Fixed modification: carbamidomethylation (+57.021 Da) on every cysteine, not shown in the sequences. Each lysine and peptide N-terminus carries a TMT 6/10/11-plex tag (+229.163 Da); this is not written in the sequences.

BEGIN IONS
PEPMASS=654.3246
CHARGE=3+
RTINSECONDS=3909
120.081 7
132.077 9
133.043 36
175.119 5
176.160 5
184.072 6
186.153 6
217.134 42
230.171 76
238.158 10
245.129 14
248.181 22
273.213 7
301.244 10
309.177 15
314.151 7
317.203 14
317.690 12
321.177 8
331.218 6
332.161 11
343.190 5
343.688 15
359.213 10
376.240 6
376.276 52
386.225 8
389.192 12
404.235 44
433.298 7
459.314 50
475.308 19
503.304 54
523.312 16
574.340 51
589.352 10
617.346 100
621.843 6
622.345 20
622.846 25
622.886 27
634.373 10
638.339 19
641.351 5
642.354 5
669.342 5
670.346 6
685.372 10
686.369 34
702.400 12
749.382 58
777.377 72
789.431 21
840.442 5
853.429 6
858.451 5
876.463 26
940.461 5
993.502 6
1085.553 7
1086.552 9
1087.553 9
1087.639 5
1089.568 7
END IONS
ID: SSVNCPFSSQDM[+15.9949]K (99%)
Modified residues: oxidation on M12
Monoisotopic mass: 1959.9436 Da
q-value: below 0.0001
Protein match: ATP-dependent RNA helicase A (Dhx9, O70133)
Measured neutral mass: 1959.952 Da
Residues whose order the peaks leave open: P6-F7, S9-Q10
Ions assigned: 120.081 F immonium | 133.043 C(cam) immonium | 230.171 intact tag | 314.151 internal-PFS-H2O | 317.203 b1 | 332.161 internal-PFS | 376.240 a2 | 376.276 y1 | 386.225 b2-H2O | 404.235 b2 | 459.314 y2-CH4SO | 475.308 a3 | 503.304 b3 | 523.312 y2 | 574.340 y3-CH4SO | 589.352 a4 | 617.346 b4 | 638.339 y3 | 702.400 y4-CH4SO | 749.382 a5 | 777.377 b5 | 789.431 y5-CH4SO | 853.429 y5 | 876.463 y6-CH4SO | 940.461 y6

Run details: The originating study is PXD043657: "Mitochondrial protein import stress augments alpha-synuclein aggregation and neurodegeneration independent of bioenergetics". The sample was sourced from Mus musculus. Sample details: material: spinal cord, Triton X-100 insoluble fraction; extract: 0.5% Triton X-100 insoluble fraction. Digestion protease: trypsin. Data were collected on Orbitrap Fusion Lumos.